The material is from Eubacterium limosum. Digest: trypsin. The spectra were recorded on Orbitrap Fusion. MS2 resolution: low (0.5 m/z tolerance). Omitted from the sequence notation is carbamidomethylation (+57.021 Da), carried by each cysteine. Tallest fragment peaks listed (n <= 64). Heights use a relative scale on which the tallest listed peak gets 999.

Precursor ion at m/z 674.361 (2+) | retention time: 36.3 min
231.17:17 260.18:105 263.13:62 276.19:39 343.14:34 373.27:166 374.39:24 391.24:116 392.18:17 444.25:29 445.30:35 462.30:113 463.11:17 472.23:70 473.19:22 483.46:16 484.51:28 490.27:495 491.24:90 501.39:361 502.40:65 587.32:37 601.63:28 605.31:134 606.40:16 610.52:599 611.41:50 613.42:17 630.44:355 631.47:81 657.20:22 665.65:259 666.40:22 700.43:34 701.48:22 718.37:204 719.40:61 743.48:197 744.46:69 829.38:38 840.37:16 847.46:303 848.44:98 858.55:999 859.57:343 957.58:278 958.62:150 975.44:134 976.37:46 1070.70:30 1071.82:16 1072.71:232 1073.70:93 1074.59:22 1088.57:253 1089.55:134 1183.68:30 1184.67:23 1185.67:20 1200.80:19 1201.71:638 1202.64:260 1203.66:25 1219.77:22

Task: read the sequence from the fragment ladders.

Precursor m/z 674.361, charge 2+, neutral mass 1346.707 Da.

The y series is read from the C-terminus and starts from water plus a proton (19.018):
y2 260.18: +241.16 = possibly K/Q + L/I
y3 373.27: +113.09 = L/I
y4 501.39: +128.12 = K/Q
y5 630.44: +129.05 = E
y6 743.48: +113.04 = L/I
y7 858.55: +115.07 = D
y8 957.58: +99.03 = V
y9 1072.71: +115.13 = D
y10 1219.77: +147.06 = F
Spacing between the final y ion and MH+: 127.94 = possibly K/Q, or A + G

Stepping through the b ions from the N-terminus, beginning from a proton (1.007):
b? 276.19: +275.18 = possibly C(+57.02) + D, or F + K/Q, or K/Q + M(+15.99)
b? 391.24: +115.05 = D
b? 490.27: +99.03 = V
b? 605.31: +115.04 = D
b? 718.37: +113.06 = L/I
b? 847.46: +129.09 = E
b? 975.44: +127.98 = K/Q
b? 1088.57: +113.13 = L/I
b? 1201.71: +113.14 = L/I
From the last b ion up to MH+ less water: 127.99 = K/Q

These singly charged ions give only part of the sequence: <127.94>FDVDLE(K/Q)LL(K/Q). Any L could be I.

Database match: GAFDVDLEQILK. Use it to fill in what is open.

The gap of 127.94 is GA, calculated 128.059.
Its calculated mass is 1346.708 Da, and the precursor gives 1346.707.

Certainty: 99%
Assignments:
260.18  y2
276.19  b3
373.27  y3
374.39  y3 13C
391.24  b4
392.18  b4 13C
462.30  a5
472.23  b5-H2O
473.19  b5-H2O 13C
483.46  y4-H2O
490.27  b5
491.24  b5 13C
501.39  y4
502.40  y4 13C
587.32  b6-H2O
605.31  b6
606.40  b6 13C
610.52  y10^2+
613.42  y5-NH3
630.44  y5
631.47  y5 13C
665.65  p-H2O^2+
700.43  b7-H2O
718.37  b7
719.40  b7 13C
743.48  y6
744.46  y6 13C
829.38  b8-H2O
847.46  b8
848.44  b8 13C
858.55  y7
859.57  y7 13C
957.58  y8
958.62  y8 13C
975.44  b9
976.37  b9 13C
1070.70  b10-H2O
1071.82  b10-H2O 13C
1072.71  y9
1073.70  y9 13C
1088.57  b10
1089.55  b10 13C
1183.68  b11-H2O
1201.71  b11
1219.77  y10